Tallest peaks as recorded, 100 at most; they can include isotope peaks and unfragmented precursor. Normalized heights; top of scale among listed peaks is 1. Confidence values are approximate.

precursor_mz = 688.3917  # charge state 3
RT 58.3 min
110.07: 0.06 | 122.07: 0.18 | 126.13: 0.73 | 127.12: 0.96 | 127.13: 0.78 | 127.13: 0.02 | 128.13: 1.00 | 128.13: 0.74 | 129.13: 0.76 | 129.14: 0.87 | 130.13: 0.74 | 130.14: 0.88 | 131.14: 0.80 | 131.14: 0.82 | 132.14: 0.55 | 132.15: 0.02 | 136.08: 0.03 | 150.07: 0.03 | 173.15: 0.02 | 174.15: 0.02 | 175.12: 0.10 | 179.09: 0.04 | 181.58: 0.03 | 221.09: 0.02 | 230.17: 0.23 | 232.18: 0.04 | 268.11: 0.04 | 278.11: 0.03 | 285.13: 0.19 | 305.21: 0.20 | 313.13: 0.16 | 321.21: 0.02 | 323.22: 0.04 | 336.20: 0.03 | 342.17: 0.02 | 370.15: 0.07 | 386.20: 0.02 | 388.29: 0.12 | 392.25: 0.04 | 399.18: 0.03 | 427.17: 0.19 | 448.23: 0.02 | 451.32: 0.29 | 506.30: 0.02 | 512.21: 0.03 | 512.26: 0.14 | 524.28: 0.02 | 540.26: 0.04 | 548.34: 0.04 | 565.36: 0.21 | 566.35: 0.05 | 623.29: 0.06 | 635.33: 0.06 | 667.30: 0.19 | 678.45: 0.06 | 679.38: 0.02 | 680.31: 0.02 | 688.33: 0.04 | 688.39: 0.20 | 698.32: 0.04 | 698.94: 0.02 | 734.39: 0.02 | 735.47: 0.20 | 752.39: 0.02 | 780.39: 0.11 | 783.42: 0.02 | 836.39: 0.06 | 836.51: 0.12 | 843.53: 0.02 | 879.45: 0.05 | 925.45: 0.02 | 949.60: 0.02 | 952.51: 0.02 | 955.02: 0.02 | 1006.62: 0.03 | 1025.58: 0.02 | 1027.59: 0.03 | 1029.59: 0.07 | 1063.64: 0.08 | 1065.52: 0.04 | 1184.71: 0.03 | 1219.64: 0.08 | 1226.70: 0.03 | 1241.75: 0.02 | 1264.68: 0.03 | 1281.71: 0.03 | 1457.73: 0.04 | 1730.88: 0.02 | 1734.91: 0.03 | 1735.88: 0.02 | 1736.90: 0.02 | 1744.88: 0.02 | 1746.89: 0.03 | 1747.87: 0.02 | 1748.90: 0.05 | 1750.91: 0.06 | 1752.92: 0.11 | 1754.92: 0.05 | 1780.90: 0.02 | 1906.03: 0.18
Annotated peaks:
451.32: y1
566.35: y2
1184.71: y5
698.94: y7++
392.25: b1
667.30: b3
780.39: b4
879.45: b5
1065.52: b7
548.34: y2-H2O
524.28: a2
752.39: a4
688.39: precursor+++
305.21: whole tag
126.13: tag reporter
127.12: tag reporter
127.13: tag reporter
127.13: tag reporter
128.13: tag reporter
128.13: tag reporter
129.13: tag reporter
129.14: tag reporter
130.13: tag reporter
130.14: tag reporter
131.14: tag reporter
131.14: tag reporter
132.14: tag reporter
132.15: tag reporter
Sequence: (tmtpro)-SC(cam)DLVGEK(tmtpro)DK(tmtpro)
Estimated confidence: very strong, 99%
Alternative assignments: none found
Mods: a TMTpro tag on the N-terminus, carbamidomethylation on C2, a TMTpro tag on K8 and a TMTpro tag on K10
Formula: C70[13C]21H154N16[15N]6O28S
Calculated monoisotopic mass: 2062.1550 Da
Intensity explained: 73%
From protein: Cation-dependent mannose-6-phosphate receptor (M6pr, P24668)
Neutral mass: 2062.153 Da

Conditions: Organism: Mus musculus. The sample: material: chondrocytes; extract: total protein (unenriched); fraction: 03. Protein cleavage by trypsin. Spectrometer: Orbitrap Fusion Lumos.